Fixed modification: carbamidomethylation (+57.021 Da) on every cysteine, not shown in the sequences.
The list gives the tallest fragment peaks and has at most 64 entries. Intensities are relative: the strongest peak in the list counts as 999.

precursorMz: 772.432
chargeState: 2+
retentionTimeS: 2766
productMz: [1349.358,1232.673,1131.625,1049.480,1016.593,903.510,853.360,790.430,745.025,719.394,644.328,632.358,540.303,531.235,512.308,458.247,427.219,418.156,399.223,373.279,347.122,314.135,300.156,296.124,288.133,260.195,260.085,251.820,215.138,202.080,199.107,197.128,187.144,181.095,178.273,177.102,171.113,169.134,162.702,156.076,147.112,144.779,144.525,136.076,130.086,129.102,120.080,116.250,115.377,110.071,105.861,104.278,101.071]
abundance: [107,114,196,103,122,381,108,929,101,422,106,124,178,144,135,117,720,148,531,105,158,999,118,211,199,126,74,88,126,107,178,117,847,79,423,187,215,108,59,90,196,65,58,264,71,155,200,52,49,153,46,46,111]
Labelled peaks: 129.10: y1-H2O, 130.09: y1-NH3, 147.11: y1, 187.14: a2, 197.13: b2-H2O, 215.14: b2, 260.09: internal SGD, 260.20: y2, 296.12: internal PTD-H2O, 314.14: internal PTD, 373.28: y3, 399.22: internal GDII, 427.22: internal IPTD, 540.30: internal PTDLI, 632.36: y6, 719.39: y7, 790.43: y8, 903.51: y9, 1016.59: y10, 1131.63: y11, 1232.67: y12
Peptide call: TIPTDLIASSGDIIK 99%
Calculated monoisotopic mass: 1542.8505 Da
Matched intensity: 62%
Backbone bonds with an ion: 11 of 14
Protein match: Dystroglycan 1 (DAG1, Q14118)
Location: 81-95
Species: Homo sapiens
Observed mass: 1542.849 Da
Cleavage: one end was not made by the enzyme

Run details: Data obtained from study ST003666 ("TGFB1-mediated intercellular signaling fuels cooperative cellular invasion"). The material is from Homo sapiens. Conditions of this sample: material: conditioned medium; strain: leader subpopulation. The peptides come from proteins digested with trypsin. Fragmentation by HCD; spectra measured on Thermo Orbitrap Fusion Lumos Tribrid.